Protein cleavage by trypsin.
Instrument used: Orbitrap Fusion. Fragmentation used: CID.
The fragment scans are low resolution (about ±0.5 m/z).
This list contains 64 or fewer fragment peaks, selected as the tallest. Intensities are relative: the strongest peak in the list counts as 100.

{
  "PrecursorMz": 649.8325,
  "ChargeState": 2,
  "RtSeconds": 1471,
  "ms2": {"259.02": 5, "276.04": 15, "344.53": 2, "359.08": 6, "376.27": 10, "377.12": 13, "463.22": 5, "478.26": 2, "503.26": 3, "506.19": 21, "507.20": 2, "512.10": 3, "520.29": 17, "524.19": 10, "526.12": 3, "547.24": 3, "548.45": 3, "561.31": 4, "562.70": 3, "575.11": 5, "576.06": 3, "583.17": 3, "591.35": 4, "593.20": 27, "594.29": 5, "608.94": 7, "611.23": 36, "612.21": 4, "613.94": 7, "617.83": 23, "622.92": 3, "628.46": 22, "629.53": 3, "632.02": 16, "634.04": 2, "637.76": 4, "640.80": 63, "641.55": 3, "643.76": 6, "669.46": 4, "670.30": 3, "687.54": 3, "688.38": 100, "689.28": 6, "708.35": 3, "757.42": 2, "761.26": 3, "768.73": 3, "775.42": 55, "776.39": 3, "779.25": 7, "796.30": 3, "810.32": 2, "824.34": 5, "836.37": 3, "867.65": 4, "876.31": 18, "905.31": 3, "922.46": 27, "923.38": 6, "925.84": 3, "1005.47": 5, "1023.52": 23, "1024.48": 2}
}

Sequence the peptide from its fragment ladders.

Converting the precursor at m/z 649.8325 (2+) to neutral mass gives 1297.650 Da.

Here is the y series, read from the C-terminus and starting from water plus a proton (19.018):
y1 376.27: +357.25 = K(+229.16)
y2 463.22: +86.95 = S
y3 520.29: +57.07 = G
y4 591.35: +71.06 = A
y5 688.38: +97.03 = P
y6 775.42: +87.04 = S
y7 922.46: +147.04 = F
y8 1023.52: +101.06 = T
Step from the last y ion to MH+: 275.14 = a gap that may be C(+57.02) + D, or F + Q, or M(+15.99) + Q (this step gives no order)

b-ion ladder, read starting at the N-terminus, from a single proton (1.007):
b2 276.04: +275.03 = a gap that may be C(+57.02) + D, or F + Q, or M(+15.99) + Q (this step gives no order)
b3 377.12: +101.08 = T
b4 524.19: +147.07 = F
b5 611.23: +87.04 = S
b6 708.35: +97.12 = P
b7 779.25: +70.90 = A
b8 836.37: +57.12 = G
b9 923.38: +87.01 = S
What is left from the last b ion to MH+ less water: 357.27 = K(+229.16)

Result: <275.03>TFSPAGSK(tmt), incomplete where a mass is shown.

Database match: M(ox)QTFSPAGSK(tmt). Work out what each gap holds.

275.03 = M(ox)Q (calculated 275.094)
Its calculated mass is 1297.654 Da, and the precursor gives 1297.650.

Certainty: almost certain
Fragment matches:
  259.02 b2-NH3
  276.04 b2
  359.08 b3-H2O
  376.27 y1
  377.12 b3
  463.22 y2
  506.19 b4-H2O
  520.29 y3
  524.19 b4
  583.17 a5
  591.35 y4
  593.20 b5-H2O
  611.23 b5
  612.21 b5 M+1
  640.80 prec-H2O(2+)
  688.38 y5
  689.28 y5 M+1
  708.35 b6
  757.42 y6-H2O
  761.26 b7-H2O
  775.42 y6
  776.39 y6 M+1
  779.25 b7
  836.37 b8
  905.31 b9-H2O
  922.46 y7
  923.38 b9
  1005.47 y8-H2O
  1023.52 y8
  1024.48 y8 M+1